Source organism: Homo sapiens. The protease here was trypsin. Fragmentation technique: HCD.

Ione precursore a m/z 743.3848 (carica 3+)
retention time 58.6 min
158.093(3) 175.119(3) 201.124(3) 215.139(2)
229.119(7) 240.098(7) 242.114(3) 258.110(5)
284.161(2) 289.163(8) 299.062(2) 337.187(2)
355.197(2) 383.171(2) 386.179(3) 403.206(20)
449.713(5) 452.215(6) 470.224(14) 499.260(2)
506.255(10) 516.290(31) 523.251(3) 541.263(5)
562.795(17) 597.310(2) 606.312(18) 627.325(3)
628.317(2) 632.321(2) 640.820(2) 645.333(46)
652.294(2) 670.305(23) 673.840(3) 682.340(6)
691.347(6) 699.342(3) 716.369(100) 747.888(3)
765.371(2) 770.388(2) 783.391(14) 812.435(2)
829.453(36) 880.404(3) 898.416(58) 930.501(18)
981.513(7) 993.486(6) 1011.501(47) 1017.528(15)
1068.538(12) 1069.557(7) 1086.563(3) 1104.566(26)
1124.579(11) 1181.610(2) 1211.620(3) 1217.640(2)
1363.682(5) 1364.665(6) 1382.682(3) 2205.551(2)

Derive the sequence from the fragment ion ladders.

The uncharged mass of the precursor at m/z 743.3848 (3+) is 2227.133 Da.

y-ion series, C-terminus onward, starting at 19.018 (water plus a proton):
y1 175.119: +156.101 = R
y ion 289.163: +114.044 = maybe N, or G + G
y ion 403.206: +114.043 = N
y ion 516.290: +113.084 = L/I
y ion 645.333: +129.043 = E
y ion 716.369: +71.036 = A
y ion 829.453: +113.084 = L/I
y ion 930.501: +101.048 = T
y ion 1017.528: +87.027 = S
y ion 1104.566: +87.038 = S
y ion 1217.640: +113.074 = L/I
Last y ion to MH+: 1010.50 = a gap of unknown composition

Reading from the N-terminal end, the b series starts at a proton (1.007):
b ion 242.114: +241.107 = a gap of unknown composition
b ion 355.197: +113.083 = L/I
b ion 470.224: +115.027 = D
b ion 541.263: +71.039 = A
b ion 670.305: +129.042 = E
b ion 783.391: +113.086 = L/I
b ion 898.416: +115.025 = D
b ion 1011.501: +113.085 = L/I
b ion 1124.579: +113.078 = L/I
b ion 1211.620: +87.041 = S

The steps fix [241.107 Da]LDAELDLLSSTLAELN[114.044 Da]R, where a mass stands for residues that they leave open. Read L as L or I.

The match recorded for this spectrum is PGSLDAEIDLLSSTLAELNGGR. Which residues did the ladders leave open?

PGS accounts for the 241.107 gap (calc. 241.106).
GG accounts for the 114.044 gap (calc. 114.043).
Calculated mass 2227.133 Da; observed 2227.133 Da.

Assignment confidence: almost certain, 99%
Labelled peaks: y1-NH3 (158.093) | y1 (175.119) | SL internal (201.124) | TL internal (215.139) | LD internal (229.119) | b3 (242.114) | y3 (289.163) | b4-H2O (337.187) | b4 (355.197) | y4-NH3 (386.179) | y4 (403.206) | b5-H2O (452.215) | b5 (470.224) | y5-NH3 (499.260) | y5 (516.290) | b6-H2O (523.251) | b6 (541.263) | y6-H2O (627.325) | y6 (645.333) | b7-H2O (652.294) | b7 (670.305) | y7-NH3 (699.342) | y7 (716.369) | b8-H2O (765.371) | b8 (783.391) | y8-NH3 (812.435) | y8 (829.453) | b9-H2O (880.404) | b9 (898.416) | y9 (930.501) | b10-H2O (993.486) | b10 (1011.501) | y10 (1017.528) | y11-H2O (1086.563) | y11 (1104.566) | b11 (1124.579) | b12 (1211.620) | y12 (1217.640)